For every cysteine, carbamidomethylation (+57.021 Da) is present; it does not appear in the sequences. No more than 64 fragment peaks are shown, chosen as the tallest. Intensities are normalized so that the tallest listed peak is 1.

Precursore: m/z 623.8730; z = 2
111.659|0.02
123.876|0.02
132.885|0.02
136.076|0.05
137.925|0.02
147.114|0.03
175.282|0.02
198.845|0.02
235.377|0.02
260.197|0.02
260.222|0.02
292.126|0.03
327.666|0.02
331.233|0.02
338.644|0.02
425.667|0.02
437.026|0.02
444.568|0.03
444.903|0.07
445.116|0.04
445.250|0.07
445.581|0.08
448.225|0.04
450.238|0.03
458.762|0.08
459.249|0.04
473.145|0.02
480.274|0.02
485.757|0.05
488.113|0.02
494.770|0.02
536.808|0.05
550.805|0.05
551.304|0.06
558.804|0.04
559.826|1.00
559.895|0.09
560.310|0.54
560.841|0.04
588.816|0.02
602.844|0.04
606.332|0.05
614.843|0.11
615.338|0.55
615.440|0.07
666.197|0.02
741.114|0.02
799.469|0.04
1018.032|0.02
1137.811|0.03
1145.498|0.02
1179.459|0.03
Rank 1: YQRQLARAIK
Confidence: 0.99
Other candidates: n/a
PTMs: none | Calculated mass: 1245.7306 Da | Cleavages seen: 5 of 9 | Organism: Escherichia coli | Measured neutral mass: 1245.731 Da | Residues the ladder does not order: Y1-Q2, Q4-R7
What each peak is: 136.076 -> imm Y; 147.114 -> y1; 260.197 -> y2; 292.126 -> b2; 331.233 -> y3; 448.225 -> b3; 450.238 -> b7-NH3++; 458.762 -> b7++; 485.757 -> b8-NH3++; 550.805 -> b9++; 551.304 -> b9++ iso1; 614.843 -> p-H2O++; 615.338 -> p-NH3++

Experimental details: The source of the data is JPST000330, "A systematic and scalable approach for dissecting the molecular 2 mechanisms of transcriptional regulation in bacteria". Sample organism: Escherichia coli. The digesting enzyme was trypsin. The instrument in this experiment was LTQ Orbitrap Elite; ions were fragmented by HCD.